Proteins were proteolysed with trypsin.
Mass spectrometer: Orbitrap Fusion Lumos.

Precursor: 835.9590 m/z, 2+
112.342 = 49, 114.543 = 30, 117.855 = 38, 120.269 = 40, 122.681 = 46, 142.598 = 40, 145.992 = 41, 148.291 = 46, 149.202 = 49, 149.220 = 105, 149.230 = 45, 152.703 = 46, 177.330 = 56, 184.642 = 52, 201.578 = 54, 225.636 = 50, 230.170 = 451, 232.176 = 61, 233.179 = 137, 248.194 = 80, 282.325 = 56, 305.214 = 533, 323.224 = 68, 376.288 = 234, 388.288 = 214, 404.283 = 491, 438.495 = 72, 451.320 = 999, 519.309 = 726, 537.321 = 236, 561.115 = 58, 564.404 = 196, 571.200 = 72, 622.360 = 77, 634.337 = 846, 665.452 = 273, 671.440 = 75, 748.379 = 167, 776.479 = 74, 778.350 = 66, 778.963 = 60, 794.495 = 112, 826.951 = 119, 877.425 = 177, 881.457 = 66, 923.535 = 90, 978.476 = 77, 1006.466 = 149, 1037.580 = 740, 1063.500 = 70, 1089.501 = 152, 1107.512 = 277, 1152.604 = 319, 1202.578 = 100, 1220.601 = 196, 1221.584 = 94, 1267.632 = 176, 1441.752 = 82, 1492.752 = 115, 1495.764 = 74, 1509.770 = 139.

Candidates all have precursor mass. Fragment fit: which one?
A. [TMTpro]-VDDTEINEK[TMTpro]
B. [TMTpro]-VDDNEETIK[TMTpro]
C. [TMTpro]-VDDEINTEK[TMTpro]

Candidate B. Looking at matched b and y ions, we get 8 for A, 16 for B and 8 for C.

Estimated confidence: 99%
Peak identities: 451.320: y1, 634.337: b3, 1037.580: y6, 519.309: b2, 305.214: cleaved tag, 404.283: b1, 1152.604: y7, 1107.512: b7, 665.452: y3, 376.288: a1, 1220.601: b8, 564.404: y2, 877.425: b5, 1267.632: y8, 748.379: b4, 1089.501: b7-H2O, 1006.466: b6, 826.951: prec-H2O++, 794.495: y4, 1202.578: b8-H2O, 923.535: y5, 978.476: a6, 776.479: y4-H2O